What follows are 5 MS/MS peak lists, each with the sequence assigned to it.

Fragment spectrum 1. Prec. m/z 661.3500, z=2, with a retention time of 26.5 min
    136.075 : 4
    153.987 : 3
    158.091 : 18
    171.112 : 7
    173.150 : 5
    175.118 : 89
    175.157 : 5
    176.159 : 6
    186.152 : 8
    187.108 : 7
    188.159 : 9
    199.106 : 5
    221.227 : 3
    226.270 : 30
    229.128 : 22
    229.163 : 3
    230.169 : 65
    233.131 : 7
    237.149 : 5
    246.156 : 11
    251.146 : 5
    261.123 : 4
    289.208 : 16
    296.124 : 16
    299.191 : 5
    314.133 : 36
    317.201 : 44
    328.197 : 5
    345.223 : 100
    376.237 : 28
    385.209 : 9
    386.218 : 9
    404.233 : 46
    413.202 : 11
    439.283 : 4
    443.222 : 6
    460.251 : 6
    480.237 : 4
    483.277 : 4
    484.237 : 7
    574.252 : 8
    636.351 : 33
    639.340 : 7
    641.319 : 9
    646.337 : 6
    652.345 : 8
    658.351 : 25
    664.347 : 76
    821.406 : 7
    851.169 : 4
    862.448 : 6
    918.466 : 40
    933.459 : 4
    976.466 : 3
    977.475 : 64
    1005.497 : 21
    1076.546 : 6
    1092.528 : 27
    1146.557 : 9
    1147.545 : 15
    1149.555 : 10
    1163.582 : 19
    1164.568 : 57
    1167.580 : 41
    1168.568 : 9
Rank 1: [TMT6plex]-SSPYPTDVAR - 99%
Monoisotopic mass: 1320.6877 Da
Bond coverage: 8 of 9
Residues the ladder does not order: P5-T6
Fragment ions: 136.08 imm Y | 158.09 y1-NH3 | 171.11 VA internal | 175.12 y1 | 199.11 PT internal | 229.13 y2-NH3 | 230.17 intact tag | 246.16 y2 | 261.12 PY internal | 289.21 a1 | 296.12 PTD-H2O internal | 314.13 PTD internal | 317.20 b1 | 328.20 y3-NH3 | 345.22 y3 | 376.24 a2 | 404.23 b2 | 413.20 PTDV internal | 443.22 y4-NH3 | 460.25 y4 | 483.28 b3-H2O | 484.24 PTDVA internal | 574.25 PYPTD internal | 636.35 a4 | 641.32 y6-NH3 | 646.34 b4-H2O | 652.35 p-H2O++ | 658.35 y6 | 664.35 b4 | 821.41 y7 | 862.45 b6 | 918.47 y8 | 977.48 b7 | 1005.50 y9 | 1076.55 b8

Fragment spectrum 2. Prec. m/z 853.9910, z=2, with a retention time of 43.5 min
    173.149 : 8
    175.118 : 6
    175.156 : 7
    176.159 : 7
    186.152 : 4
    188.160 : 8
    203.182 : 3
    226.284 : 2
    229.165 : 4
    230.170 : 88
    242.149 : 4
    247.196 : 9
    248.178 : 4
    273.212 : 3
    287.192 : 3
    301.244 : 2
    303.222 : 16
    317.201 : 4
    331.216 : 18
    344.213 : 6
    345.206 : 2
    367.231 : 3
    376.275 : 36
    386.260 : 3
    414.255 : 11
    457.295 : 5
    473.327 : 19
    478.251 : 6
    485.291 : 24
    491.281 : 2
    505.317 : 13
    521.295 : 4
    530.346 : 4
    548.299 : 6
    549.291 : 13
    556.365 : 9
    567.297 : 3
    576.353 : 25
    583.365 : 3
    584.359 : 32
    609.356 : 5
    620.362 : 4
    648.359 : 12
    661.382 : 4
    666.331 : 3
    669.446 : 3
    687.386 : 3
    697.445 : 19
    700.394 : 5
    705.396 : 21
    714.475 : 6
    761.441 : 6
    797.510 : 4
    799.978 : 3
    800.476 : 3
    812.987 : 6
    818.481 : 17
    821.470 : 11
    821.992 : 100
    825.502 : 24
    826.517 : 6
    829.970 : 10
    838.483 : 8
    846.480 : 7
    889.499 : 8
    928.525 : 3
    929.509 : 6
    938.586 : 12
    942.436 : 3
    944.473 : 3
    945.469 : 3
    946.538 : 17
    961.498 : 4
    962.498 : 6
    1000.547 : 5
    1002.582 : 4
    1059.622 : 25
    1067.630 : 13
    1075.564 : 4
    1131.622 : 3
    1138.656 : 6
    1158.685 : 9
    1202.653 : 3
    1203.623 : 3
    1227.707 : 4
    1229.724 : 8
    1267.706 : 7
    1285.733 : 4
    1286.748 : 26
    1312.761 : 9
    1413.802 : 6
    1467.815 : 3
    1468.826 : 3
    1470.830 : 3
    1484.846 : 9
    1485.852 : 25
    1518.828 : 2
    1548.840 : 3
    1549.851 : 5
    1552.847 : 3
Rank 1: [TMT6plex]-TM[Oxidation]AVLQIEAEK[TMT6plex] - 99%
Monoisotopic mass: 1705.9690 Da
Bond coverage: 10 of 10
Source protein: NADH dehydrogenase [ubiquinone] 1 beta subcomplex subunit 5, mitochondrial (NDUFB5, O43674)
Residues the ladder does not order: none
Fragment ions: 230.17 intact tag | 303.22 a1 | 331.22 b1 | 376.28 y1 | 414.26 b2-CH4SO | 478.25 b2 | 485.29 b3-CH4SO | 505.32 y2 | 521.30 a3 | 549.29 b3 | 576.35 y3 | 584.36 b4-CH4SO | 620.36 a4 | 648.36 b4 | 687.39 y4-H2O | 697.45 b5-CH4SO | 705.40 y4 | 761.44 b5 | 800.48 y5-H2O | 818.48 y5 | 821.99 p-CH4SO++ | 825.50 b6-CH4SO | 889.50 b6 | 928.53 y6-H2O | 929.51 y6-NH3 | 938.59 b7-CH4SO | 946.54 y6 | 1002.58 b7 | 1059.62 y7 | 1067.63 b8-CH4SO | 1131.62 b8 | 1138.66 b9-CH4SO | 1158.69 y8 | 1202.65 b9 | 1229.72 y9 | 1267.71 b10-CH4SO | 1312.76 y10-CH4SO

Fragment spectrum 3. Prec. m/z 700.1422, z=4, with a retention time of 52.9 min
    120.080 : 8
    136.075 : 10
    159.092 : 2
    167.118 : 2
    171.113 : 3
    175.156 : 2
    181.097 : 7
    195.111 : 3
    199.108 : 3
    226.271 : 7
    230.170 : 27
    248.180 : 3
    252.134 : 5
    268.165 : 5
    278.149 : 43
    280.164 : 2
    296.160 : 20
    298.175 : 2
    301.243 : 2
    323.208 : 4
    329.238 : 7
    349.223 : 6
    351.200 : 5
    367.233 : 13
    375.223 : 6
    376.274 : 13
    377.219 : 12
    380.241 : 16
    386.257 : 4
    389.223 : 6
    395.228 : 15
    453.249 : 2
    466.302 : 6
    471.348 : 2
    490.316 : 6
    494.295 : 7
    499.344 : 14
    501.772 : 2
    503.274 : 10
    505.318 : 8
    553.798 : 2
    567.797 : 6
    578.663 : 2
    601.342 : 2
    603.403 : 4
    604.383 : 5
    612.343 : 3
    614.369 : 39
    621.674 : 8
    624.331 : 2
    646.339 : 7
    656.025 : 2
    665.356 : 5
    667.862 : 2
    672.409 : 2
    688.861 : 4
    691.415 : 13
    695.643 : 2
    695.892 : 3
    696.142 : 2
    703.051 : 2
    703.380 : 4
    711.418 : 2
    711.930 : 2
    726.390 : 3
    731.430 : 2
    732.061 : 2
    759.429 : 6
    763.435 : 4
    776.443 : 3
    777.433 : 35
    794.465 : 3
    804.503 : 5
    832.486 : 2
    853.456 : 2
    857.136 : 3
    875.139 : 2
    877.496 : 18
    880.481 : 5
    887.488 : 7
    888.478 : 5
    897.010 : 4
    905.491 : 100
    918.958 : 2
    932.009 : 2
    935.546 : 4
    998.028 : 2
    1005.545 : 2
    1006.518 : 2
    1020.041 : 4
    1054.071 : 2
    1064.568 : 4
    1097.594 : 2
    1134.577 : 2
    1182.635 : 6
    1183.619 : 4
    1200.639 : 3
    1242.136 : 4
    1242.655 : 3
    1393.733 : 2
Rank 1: [TMT6plex]-K[TMT6plex]GDMDELEK[TMT6plex]EMLSVEK[TMT6plex] - 99%
Monoisotopic mass: 2796.5424 Da
Bond coverage: 12 of 15
Source protein: Structural maintenance of chromosomes protein 1A (SMC1A, Q14683)
Residues the ladder does not order: K1-D3, M4-D5
Fragment ions: 230.17 intact tag | 376.27 y1 | 380.24 b3++ | 503.27 b5++ | 505.32 y2 | 567.80 b6++ | 578.66 b9+++ | 604.38 y3 | 621.67 b10+++ | 624.33 b7++ | 665.36 b11+++ | 688.86 b8++ | 691.42 y4 | 695.64 p-H2O++++ | 695.89 p-NH3++++ | 696.14 p-NH3++++ iso1 | 703.05 b12+++ | 703.38 b12+++ iso1 | 711.42 y8++ | 732.06 b13+++ | 804.50 y5 | 832.49 y10++ | 897.01 y11++ | 932.01 b10++ | 935.55 y6 | 1005.55 b5 | 1020.04 y13++ | 1054.07 b12++ | 1097.59 b13++ | 1134.58 b6

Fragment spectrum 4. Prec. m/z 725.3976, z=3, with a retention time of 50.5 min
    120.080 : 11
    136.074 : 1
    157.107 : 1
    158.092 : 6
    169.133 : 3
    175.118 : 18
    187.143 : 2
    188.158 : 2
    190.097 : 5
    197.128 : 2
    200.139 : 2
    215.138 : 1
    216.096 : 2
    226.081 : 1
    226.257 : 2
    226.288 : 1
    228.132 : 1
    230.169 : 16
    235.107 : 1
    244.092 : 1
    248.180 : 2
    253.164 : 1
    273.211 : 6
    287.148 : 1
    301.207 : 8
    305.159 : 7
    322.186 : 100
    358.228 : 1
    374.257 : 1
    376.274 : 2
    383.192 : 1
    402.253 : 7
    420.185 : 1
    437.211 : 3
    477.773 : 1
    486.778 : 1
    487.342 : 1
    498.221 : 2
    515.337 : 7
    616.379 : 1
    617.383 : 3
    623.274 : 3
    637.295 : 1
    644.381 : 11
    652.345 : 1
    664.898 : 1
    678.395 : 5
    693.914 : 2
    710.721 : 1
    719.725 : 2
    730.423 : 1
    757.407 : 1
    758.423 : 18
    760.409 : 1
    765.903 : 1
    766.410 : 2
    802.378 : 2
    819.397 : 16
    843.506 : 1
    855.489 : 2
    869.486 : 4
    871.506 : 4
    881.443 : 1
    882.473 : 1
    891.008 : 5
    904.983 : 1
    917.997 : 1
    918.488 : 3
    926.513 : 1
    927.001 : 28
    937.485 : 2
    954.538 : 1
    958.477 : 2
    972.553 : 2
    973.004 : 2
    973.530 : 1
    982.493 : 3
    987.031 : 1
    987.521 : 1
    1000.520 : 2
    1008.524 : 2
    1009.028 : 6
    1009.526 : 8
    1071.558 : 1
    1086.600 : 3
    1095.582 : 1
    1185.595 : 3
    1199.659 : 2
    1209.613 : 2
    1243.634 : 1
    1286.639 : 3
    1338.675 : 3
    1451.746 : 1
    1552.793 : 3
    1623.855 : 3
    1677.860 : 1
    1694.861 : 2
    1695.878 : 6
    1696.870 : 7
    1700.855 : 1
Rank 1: [TMT6plex]-ATLENITNLRPVGEDFR - 99%
Monoisotopic mass: 2173.1694 Da
Bond coverage: 13 of 16
Source protein: CXXC motif containing zinc binding protein (CZIB, Q9NWV4)
Residues the ladder does not order: L9-R10, P11-V12, G13-E14
Fragment ions: 120.08 imm F | 157.11 y1-H2O | 158.09 y1-NH3 | 169.13 PV-CO internal | 175.12 y1 | 187.14 TL-CO internal | 197.13 PV internal | 200.14 NI-CO internal | 215.14 TL internal | 216.10 TN internal | 226.08 EN-H2O internal | 228.13 NI internal | 230.17 intact tag | 244.09 EN internal | 273.21 a1 | 301.21 b1 | 305.16 y2-NH3 | 322.19 y2 | 374.26 a2 | 383.19 PVGE internal | 402.25 b2 | 420.19 y3-NH3 | 437.21 y3 | 487.34 a3 | 498.22 PVGED internal | 515.34 b3 | 623.27 y5 | 644.38 b4 | 652.35 y11++ | 678.40 b10++ | 719.73 p-NH3+++ | 730.42 a5 | 758.42 b5 | 765.90 y13++ | 766.41 y13++ iso1 | 802.38 y7-NH3 | 819.40 y7 | 843.51 a6 | 869.49 b14++ | 871.51 b6 | 918.00 b15-H2O++ | 918.49 b15-NH3++ | 927.00 b15++ | 937.49 y16++ | 954.54 b7-H2O | 958.48 y8-NH3 | 972.55 b7 | 1071.56 y9-NH3 | 1086.60 b8 | 1185.60 y10-NH3 | 1286.64 y11-NH3

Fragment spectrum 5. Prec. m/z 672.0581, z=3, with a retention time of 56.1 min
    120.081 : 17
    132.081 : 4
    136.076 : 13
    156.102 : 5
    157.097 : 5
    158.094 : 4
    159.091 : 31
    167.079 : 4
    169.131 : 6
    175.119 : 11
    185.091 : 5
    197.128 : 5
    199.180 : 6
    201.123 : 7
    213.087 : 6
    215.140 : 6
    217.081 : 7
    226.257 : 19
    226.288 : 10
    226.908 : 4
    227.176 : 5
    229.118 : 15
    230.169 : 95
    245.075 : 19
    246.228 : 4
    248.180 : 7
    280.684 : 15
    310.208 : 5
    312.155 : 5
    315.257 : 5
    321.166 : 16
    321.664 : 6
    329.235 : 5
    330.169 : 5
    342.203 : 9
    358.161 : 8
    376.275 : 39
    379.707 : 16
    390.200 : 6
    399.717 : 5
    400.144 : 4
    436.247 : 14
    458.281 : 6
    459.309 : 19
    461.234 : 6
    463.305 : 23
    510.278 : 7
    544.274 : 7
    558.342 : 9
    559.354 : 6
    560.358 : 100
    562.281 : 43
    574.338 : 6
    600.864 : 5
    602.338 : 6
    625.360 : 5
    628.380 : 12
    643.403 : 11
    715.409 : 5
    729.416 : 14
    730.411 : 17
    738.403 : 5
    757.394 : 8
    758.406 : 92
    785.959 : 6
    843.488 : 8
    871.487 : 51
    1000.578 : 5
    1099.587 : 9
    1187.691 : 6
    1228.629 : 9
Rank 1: [TMT6plex]-C[Carbamidomethyl]ATPVIIDEILPSK[TMT6plex] - 99%
Monoisotopic mass: 2013.1586 Da
Bond coverage: 10 of 13
Source protein: Targeting protein for Xklp2 (TPX2, Q9ULW0)
Residues the ladder does not order: P4-V5, I7-D8
Fragment ions: 157.10 PS-CO internal | 167.08 PS-H2O internal | 169.13 PV-CO internal | 185.09 PS internal | 197.13 PV internal | 199.18 II-CO internal | 201.12 ID-CO internal | 217.08 DE-CO internal | 227.18 II internal | 229.12 ID internal | 230.17 intact tag | 245.08 DE internal | 280.68 y3++ | 310.21 PVI internal | 342.20 IID internal | 358.16 IDE internal | 376.28 y1 | 390.20 b1 | 458.28 y6++ | 461.23 b2 | 463.31 y2 | 544.27 b3-H2O | 560.36 y3 | 562.28 b3 | 730.41 a5 | 758.41 b5 | 843.49 a6 | 871.49 b6 | 1099.59 b8 | 1228.63 b9

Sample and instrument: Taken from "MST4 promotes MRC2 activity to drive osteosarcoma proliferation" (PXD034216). Material from Homo sapiens was analysed. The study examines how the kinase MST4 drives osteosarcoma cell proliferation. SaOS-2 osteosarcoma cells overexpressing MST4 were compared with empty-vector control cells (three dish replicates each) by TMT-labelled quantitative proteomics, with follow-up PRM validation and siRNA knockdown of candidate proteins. Sample details: strain: SaOS-2; material: osteosarcoma cells; tmt mix: MST4 overexpression and empty vector control, three replicates each. The proteins were cleaved with trypsin. The spectra come from Orbitrap Fusion, and fragmentation was by HCD.